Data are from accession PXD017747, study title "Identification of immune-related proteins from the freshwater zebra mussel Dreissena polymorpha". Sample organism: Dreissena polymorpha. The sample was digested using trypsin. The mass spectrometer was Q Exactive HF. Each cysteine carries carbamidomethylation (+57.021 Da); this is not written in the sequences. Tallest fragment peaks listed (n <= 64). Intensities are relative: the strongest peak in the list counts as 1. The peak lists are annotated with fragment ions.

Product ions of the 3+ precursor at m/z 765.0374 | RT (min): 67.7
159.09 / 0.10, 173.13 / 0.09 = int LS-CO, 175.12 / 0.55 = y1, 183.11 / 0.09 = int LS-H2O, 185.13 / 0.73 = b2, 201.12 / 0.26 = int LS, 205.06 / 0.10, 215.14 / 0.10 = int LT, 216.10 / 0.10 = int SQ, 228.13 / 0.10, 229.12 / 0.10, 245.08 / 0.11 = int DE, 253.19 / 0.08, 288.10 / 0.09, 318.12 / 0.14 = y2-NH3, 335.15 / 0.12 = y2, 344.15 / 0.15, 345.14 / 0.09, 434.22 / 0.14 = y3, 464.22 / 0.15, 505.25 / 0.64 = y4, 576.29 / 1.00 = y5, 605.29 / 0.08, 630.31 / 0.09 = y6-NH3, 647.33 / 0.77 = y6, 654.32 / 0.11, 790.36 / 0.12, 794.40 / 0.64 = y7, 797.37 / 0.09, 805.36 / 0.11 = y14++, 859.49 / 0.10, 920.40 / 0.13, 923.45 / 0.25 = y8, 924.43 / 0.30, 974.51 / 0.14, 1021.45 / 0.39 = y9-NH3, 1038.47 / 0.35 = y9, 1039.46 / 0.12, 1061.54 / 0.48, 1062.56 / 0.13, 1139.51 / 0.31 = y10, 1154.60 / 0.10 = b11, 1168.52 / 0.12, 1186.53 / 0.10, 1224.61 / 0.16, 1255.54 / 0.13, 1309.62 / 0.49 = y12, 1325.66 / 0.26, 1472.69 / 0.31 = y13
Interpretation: LALSQGNHYGLTDEFAAAVCR
Reliability: confident
PTMs: only the fixed ones | Backbone bonds with an ion: 14 of 20 | From protein: MACPF domain-containing protein (DPMN_076564, A0A9D3YNB1) | Protein positions: 153-173